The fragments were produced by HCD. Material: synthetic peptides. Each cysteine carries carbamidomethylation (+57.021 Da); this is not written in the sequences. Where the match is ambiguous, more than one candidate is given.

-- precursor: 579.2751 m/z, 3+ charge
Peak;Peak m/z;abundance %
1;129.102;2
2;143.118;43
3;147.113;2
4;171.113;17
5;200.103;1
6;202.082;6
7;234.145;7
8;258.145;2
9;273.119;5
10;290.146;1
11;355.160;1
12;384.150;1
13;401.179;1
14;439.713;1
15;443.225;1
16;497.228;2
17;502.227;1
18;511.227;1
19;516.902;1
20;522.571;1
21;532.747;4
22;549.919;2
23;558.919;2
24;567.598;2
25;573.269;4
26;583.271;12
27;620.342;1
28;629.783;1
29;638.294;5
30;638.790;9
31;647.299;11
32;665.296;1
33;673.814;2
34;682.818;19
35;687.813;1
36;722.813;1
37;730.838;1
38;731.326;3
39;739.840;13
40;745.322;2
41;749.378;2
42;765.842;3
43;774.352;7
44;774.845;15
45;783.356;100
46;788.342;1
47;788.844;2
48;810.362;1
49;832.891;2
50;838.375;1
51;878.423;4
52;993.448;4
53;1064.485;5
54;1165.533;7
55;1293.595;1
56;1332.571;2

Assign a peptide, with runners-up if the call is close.
  AVSNAQTADEERTESK (99%)

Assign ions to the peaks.
- 129.102: y1-H2O
- 143.118: a2
- 147.113: y1
- 171.113: b2
- 200.103: int(AQ)
- 202.082: int(SN)
- 234.145: y2
- 258.145: b3
- 273.119: int(SNA)
- 355.160: b4-NH3
- 401.179: int(SNAQ)
- 439.713: y7++
- 443.225: b5
- 497.228: y8++
- 522.571: y14+++
- 532.747: y9++
- 573.269: prec-H2O+++
- 583.271: y10++
- 620.342: y5
- 638.294: y11-H2O++
- 638.790: y11-NH3++
- 647.299: y11++
- 673.814: y12-H2O++
- 682.818: y12++
- 730.838: y13-H2O++
- 731.326: y13-NH3++
- 739.840: y13++
- 749.378: y6
- 774.352: y14-H2O++
- 774.845: y14-NH3++
- 783.356: y14++
- 832.891: y15++
- 878.423: y7
- 993.448: y8
- 1064.485: y9
- 1165.533: y10
- 1293.595: y11